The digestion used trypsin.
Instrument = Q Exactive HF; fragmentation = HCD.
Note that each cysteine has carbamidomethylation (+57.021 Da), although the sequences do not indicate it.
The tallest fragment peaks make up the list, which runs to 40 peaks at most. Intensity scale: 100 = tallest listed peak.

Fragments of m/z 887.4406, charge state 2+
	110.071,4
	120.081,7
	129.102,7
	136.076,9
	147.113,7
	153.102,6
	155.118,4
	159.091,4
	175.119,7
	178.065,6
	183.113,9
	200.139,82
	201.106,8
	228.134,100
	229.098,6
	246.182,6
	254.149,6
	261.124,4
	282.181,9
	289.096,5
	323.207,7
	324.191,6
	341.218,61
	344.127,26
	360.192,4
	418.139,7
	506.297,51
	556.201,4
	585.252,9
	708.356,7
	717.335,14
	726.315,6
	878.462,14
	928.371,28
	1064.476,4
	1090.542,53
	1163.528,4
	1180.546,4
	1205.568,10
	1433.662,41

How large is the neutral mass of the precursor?
Taking the proton mass 1.00728 off the m/z and then multiplying by 2 gives 1772.867 Da.

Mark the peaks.
129.102 y(1)-H2O+
136.076 imm(Y)
147.113 y(1)+
200.139 a(2)+
228.134 b(2)+
246.182 y(2)+
261.124 PY internal
323.207 b(3)-H2O+
324.191 b(3)-NH3+
341.218 b(3)+
344.127 PMD internal
360.192 PYV internal
506.297 y(4)+
585.252 PN[Deamidated]GLSD internal
708.356 y(6)+
717.335 y(13)++
878.462 y(8)+
1090.542 y(10)+
1205.568 y(11)+
1433.662 y(13)+

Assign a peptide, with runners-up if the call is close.
NLIPMDPN[Deamidated]GLSDPYVK (near certain)

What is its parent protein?
Protein kinase C alpha type (PRKCA, P17252), residues 182 to 197 (shared; other genes: 1).

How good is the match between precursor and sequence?
The calculated m/z is 887.4400, so the error is +0.7 ppm.

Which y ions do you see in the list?
y1, y2, y4, y6, y8, y10, y11 and y13.